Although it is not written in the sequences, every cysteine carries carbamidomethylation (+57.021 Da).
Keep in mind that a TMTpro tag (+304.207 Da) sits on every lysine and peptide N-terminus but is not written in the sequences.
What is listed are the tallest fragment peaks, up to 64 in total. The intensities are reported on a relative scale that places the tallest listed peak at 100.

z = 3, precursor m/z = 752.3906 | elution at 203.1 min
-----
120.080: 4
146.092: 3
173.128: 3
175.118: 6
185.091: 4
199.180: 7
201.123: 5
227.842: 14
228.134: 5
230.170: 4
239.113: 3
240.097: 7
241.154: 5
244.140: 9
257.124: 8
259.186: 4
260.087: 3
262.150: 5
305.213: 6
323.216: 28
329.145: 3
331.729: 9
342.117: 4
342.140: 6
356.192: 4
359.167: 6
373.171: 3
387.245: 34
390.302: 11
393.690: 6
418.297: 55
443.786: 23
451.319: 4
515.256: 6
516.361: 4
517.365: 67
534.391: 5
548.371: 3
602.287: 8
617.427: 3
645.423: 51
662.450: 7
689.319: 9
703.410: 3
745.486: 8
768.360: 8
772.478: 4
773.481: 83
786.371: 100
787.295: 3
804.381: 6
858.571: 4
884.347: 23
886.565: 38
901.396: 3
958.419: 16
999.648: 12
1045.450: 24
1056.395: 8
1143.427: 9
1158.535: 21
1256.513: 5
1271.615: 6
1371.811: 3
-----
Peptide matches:
* IVQQLILSGDPSSGVDS(+79.97)R (confidence 0.98)
Monoisotopic mass: 2254.1531 Da | Bonds covered: 12 of 17 | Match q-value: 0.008 | Measured neutral mass: 2254.150 Da | Specificity: one end was not made by the enzyme | Residues the ladder does not order: G9-D10, S12-D16
Fragment matches: 173.13 internal LS-CO; 175.12 y1; 185.09 internal PS; 201.12 internal LS; 228.13 internal VQ; 244.14 y2-H3PO4; 257.12 internal QQ; 260.09 internal SGD; 305.21 whole tag; 329.15 internal PSSG; 342.12 y2; 356.19 internal VQQ; 359.17 y3-H3PO4; 373.17 internal LSGD; 390.30 a1; 393.69 y8-H3PO4++; 418.30 b1; 515.26 y5-H3PO4; 517.37 b2; 602.29 y6-H3PO4; 617.43 a3; 645.42 b3; 689.32 y7-H3PO4; 745.49 a4; 773.48 b4; 786.37 y8-H3PO4; 787.30 y7; 858.57 a5; 884.35 y8; 886.57 b5; 901.40 y9-H3PO4; 958.42 y10-H3PO4; 999.65 b6; 1045.45 y11-H3PO4; 1056.40 y10; 1143.43 y11; 1158.54 y12-H3PO4; 1256.51 y12; 1271.62 y13-H3PO4; 1371.81 b10

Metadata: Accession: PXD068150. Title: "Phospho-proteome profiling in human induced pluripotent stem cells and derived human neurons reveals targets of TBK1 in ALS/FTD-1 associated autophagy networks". The sample was sourced from Homo sapiens. Experimental condition: method: TMTpro 18-plex, Orbitrap HCD MS2. Digestion enzyme: trypsin. MS/MS fragmentation: HCD.